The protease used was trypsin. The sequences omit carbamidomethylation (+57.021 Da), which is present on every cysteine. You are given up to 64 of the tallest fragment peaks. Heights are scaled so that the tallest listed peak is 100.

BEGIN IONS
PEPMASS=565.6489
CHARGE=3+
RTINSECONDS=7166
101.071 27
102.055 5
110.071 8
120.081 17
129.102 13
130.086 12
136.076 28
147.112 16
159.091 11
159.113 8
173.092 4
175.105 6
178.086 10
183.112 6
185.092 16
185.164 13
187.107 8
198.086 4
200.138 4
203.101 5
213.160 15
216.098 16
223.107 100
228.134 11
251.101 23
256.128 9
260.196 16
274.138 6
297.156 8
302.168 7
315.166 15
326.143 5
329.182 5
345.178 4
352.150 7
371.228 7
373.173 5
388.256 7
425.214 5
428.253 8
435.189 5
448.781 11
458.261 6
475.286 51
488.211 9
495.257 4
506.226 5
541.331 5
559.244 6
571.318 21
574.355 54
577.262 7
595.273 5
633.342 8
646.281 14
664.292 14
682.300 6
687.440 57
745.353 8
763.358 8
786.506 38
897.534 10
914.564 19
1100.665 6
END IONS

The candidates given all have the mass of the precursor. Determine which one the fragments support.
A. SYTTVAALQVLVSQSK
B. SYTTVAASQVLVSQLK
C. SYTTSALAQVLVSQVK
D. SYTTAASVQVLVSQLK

Option D, SYTTAASVQVLVSQLK. b and y ions that find a matching peak: 3 for A, 10 for B, 3 for C and 13 for D.

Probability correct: 99%
Peak annotations:
* 101.071 = imm Q
* 129.102 = y1-H2O+
* 130.086 = y1-NH3+
* 136.076 = imm Y
* 147.112 = y1+
* 159.113 = int SV-CO
* 173.092 = int TA
* 175.105 = int TT-CO
* 185.092 = int TT-H2O
* 185.164 = int VL-CO
* 187.107 = int SV
* 198.086 = int SQ-H2O
* 200.138 = int VQ-CO
* 203.101 = int TT
* 213.160 = int VL
* 216.098 = int SQ
* 223.107 = a2+
* 228.134 = int VQ
* 251.101 = b2+
* 256.128 = int TTA-H2O
* 260.196 = y2+
* 274.138 = int TTA
* 297.156 = int SVQ-H2O
* 315.166 = int SVQ
* 329.182 = int SQL
* 345.178 = int TTAA
* 352.150 = b3+
* 371.228 = y3-NH3+
* 388.256 = y3+
* 428.253 = int LVSQ
* 435.189 = b4-H2O+
* 448.781 = y8-H2O++
* 458.261 = y4-NH3+
* 475.286 = y4+
* 506.226 = b5-H2O+
* 574.355 = y5+
* 577.262 = b6-H2O+
* 595.273 = b6+
* 664.292 = b7-H2O+
* 682.300 = b7+
* 687.440 = y6+
* 763.358 = b8-H2O+
* 786.506 = y7+
* 897.534 = y8-NH3+
* 914.564 = y8+
* 1100.665 = y10+